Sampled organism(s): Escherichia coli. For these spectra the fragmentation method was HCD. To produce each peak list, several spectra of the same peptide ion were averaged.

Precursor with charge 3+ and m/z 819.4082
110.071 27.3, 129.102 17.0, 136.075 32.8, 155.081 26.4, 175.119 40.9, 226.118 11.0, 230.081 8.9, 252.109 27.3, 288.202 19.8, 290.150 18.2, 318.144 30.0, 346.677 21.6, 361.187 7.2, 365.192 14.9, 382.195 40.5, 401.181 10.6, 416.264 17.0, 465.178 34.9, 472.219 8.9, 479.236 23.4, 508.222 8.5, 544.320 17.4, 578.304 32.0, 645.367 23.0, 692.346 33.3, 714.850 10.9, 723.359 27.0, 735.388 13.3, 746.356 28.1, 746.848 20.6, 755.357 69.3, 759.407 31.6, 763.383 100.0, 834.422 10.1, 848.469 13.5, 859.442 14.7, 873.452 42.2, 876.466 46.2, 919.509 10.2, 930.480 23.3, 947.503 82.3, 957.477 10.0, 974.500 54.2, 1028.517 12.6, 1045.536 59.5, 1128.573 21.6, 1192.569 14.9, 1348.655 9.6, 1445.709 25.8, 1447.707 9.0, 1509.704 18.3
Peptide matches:
1) HNINVNAIAPGYM[Oxidation]ATNNTQQLR (0.99)
Mods: oxidation on M13
Monoisotopic mass: 2455.2026 Da
Explained intensity: 93%
Peak identities:
110.071,H immonium
136.075,Y immonium
155.081,int. PG
175.119,y1
226.118,int. APG
252.109,b2
288.202,y2
318.144,int. PGY
346.677,b6^2
365.192,b3
382.195,b7^2
401.181,int. ATNN
416.264,y3
465.178,int. PGYM[Oxidation]
472.219,int. NTQQ
479.236,b4
544.320,y4
578.304,b5
645.367,y5
692.346,b6
723.359,y13-CH4SO^2
735.388,a7
746.356,b7-NH3
746.848,y13-NH3^2
755.357,y13^2
759.407,y6
763.383,b7
848.469,a8
859.442,b8-NH3
873.452,y7
876.466,b8
919.509,a9
930.480,b9-NH3
947.503,b9
957.477,y8-NH3
974.500,y8
1028.517,y9-NH3
1045.536,y9
1128.573,y10-CH4SO
1192.569,y10
1348.655,y12-CH4SO
1445.709,y13-CH4SO
1509.704,y13